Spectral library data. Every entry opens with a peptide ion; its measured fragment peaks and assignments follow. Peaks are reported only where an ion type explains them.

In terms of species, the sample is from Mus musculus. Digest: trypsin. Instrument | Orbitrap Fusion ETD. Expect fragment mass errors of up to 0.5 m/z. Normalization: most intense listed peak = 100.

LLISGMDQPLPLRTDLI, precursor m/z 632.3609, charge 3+
<pre>
478.35 -- 37.8 <b9++>
519.35 -- 11.0 <y9++>
534.91 -- 45.8 <b10++>
597.34 -- 8.6 <b6-H2O+>
615.34 -- 21.6 <b6+>
617.18 -- 11.6 <y5+>
768.67 -- 9.1 <b14++>
826.20 -- 16.9 <b15++ or y15-H2O++>
827.45 -- 100.0 <y7+>
828.44 -- 45.8 <y7+ 13C>
858.39 -- 28.6 <b8+>
859.36 -- 12.6 <b8+ 13C>
882.68 -- 31.1 <b16++>
955.46 -- 8.8 <b9+>
1037.52 -- 14.0 <y9+>
1068.52 -- 8.4 <b10+>
</pre>
Probability: 99%